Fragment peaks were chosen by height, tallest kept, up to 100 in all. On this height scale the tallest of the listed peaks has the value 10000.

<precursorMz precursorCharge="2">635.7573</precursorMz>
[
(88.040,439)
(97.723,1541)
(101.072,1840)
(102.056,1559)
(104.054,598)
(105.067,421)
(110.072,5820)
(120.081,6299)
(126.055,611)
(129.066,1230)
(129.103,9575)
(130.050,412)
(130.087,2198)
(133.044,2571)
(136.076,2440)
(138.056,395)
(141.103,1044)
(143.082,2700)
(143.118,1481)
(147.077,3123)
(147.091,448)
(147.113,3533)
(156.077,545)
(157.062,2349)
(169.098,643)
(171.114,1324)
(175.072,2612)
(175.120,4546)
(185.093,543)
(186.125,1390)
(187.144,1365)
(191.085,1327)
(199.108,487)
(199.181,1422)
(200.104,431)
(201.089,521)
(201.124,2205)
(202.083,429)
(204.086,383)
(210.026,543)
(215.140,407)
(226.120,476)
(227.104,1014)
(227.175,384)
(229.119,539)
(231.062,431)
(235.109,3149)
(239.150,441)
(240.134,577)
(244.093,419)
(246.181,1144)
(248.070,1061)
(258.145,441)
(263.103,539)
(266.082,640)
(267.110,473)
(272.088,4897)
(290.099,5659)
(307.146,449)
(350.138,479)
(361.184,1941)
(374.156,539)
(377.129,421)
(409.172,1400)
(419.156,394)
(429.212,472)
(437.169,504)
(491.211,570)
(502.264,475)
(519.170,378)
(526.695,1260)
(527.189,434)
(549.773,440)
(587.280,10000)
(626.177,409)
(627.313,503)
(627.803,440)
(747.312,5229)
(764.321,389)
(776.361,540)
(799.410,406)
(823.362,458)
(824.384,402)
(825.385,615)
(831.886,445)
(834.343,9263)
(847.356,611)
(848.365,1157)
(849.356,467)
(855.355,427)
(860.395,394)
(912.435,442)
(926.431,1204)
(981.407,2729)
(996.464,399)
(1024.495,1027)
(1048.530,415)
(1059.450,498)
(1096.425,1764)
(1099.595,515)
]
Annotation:
175.120 y1 +R
361.184 y3 +GE
587.280 y5 +PE
747.312 y6 +C[+57.0215]
374.156 y6 2+
834.343 y7 +S
981.407 y8 +F
491.211 y8 2+
175.072 b2 +SS
290.099 b3 +D
437.169 b4 +F
157.062 b2-H2O
272.088 b3-H2O
419.156 b4-H2O
147.077 a2
409.172 a4
199.108 int PE-CO
227.104 int PE
235.109 int FS
248.070 int SC[+57.0215]
263.103 int DF
350.138 int SDF
88.040 immonium D
102.056 immonium E
120.081 immonium F
133.044 immonium C(cam)
First choice: SSDFSC[+57.0215]PEGER - 99%
Modifications: carbamidomethylation on C6 | Elemental formula: C50H75N15O22S | Precursor error: +5.4 ppm | Source protein: Uncharacterized protein (NEMVEDRAFT_v1g240491, A7RT60) | Residues the ladder does not order: P7-E8, G9-E10

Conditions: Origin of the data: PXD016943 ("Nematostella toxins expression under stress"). Sampled organism(s): Nematostella vectensis. Conditions of this sample: material: whole polyps (3 females pooled); strain: North Carolina population; treatment: control (20 °C, normal conditions). The protease here was trypsin. Instrument: Q Exactive (fragmentation by HCD).